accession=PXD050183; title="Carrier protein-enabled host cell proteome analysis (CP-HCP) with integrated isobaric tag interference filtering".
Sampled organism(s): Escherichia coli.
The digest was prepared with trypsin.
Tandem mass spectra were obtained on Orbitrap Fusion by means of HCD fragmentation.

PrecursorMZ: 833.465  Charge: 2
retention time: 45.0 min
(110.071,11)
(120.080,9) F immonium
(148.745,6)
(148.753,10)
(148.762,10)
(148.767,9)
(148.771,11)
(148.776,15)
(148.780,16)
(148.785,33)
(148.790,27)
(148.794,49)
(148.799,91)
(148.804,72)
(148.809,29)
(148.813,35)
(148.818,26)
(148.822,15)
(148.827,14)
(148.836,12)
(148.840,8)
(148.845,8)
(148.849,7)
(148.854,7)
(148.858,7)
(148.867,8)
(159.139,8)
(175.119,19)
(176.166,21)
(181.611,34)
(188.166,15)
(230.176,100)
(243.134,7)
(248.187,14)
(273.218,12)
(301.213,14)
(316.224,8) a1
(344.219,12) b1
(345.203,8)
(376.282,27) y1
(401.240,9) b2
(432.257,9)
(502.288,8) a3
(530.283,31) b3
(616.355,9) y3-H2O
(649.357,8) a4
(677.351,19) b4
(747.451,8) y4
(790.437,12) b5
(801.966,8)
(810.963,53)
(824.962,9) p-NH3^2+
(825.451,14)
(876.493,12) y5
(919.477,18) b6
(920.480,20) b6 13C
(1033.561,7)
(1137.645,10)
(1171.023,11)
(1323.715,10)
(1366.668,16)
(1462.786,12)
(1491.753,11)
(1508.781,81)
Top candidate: (tmt)-NGEFIEIT(fo)EK(tmt)
Est. probability: 40%
Other contenders: other 60%